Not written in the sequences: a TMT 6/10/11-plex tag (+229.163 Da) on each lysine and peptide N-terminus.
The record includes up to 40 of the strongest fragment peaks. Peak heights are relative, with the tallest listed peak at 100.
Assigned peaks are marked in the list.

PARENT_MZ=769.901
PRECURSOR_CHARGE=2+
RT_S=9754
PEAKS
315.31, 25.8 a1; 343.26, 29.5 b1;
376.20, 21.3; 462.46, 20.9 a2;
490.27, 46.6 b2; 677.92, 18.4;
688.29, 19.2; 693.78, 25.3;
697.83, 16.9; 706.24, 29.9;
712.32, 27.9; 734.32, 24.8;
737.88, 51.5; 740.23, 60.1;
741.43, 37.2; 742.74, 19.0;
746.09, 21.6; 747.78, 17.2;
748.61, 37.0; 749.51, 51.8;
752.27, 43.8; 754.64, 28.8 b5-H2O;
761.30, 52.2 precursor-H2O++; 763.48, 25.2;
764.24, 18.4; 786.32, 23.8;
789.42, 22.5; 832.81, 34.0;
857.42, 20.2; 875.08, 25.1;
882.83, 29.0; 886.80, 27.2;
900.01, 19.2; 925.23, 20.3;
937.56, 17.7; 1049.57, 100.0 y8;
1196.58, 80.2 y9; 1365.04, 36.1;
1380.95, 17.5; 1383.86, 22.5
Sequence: LFPNANWYER, 0.90
Explained intensity: 30% | Precursor neutral mass: 1537.787 Da | Order not shown by the fragments: P3-R10

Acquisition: enzyme=trypsin. Instrument = Orbitrap Fusion Lumos; fragmentation = CID. MS2 resolution: low (0.5 m/z tolerance).